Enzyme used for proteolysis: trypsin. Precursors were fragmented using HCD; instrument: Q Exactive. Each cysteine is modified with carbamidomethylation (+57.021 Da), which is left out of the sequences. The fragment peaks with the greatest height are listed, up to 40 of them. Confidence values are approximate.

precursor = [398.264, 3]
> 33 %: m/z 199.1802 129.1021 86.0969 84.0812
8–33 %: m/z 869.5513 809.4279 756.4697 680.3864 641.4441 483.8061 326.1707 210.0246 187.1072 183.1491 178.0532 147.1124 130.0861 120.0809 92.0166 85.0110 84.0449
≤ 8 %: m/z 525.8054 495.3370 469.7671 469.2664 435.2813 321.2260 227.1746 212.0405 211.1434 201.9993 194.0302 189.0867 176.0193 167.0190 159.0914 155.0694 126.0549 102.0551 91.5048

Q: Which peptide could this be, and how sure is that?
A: LLPLDLRPKK
Posterior probability: 0.99

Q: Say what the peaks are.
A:
84.08,imm(K-NH3)
86.10,imm(L/I)
129.10,y1-H2O
130.09,y1-NH3
147.11,y1
183.15,internal LP-CO
199.18,a2
211.14,internal LP
227.17,b2
321.23,y5 2+
326.17,internal PLD
435.28,y7 2+
483.81,y8 2+
495.34,internal LRPK
641.44,y5
756.47,y6
869.55,y7

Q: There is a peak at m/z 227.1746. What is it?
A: The peak at m/z 227.1746 comes from b2, that is, the first 2 residues (LL), charge 1+.